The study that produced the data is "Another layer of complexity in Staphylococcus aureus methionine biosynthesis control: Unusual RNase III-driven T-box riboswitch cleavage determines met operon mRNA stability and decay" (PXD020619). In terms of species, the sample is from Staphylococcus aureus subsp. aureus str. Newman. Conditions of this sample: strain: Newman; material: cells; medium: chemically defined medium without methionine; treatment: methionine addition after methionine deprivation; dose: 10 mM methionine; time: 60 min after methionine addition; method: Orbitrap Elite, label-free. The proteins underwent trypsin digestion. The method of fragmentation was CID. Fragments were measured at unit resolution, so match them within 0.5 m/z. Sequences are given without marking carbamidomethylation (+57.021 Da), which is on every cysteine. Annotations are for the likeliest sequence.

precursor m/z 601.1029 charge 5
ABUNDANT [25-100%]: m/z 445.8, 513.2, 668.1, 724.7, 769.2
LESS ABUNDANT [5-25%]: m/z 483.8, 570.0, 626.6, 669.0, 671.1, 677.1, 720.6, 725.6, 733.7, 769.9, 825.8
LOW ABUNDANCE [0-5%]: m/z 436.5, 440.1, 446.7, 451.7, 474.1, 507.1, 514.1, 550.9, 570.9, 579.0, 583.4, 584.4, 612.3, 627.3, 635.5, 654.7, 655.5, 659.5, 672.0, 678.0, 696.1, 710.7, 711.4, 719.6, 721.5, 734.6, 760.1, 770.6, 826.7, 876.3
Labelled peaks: {"671.1": "y12²⁺", "720.6": "y13²⁺ +V", "769.2": "y14²⁺ +P", "570.0": "b10²⁺", "626.6": "b11²⁺ +I", "677.1": "b12²⁺ +T", "733.7": "b13²⁺ +I"}
Plausible peptides: {"M[Oxidation]VE[Dehydrated]GLMHDLNITIPVAIHLDHGSSFEK": 0.15, "MVE[Dehydrated]GLM[Oxidation]HDLNITIPVAIHLDHGSSFEK": 0.15, "MVEGLM[Oxidation]HD[Dehydrated]LNITIPVAIHLDHGSSFEK": 0.05}
Localization is not certain.
Neutral mass: 3000.478 Da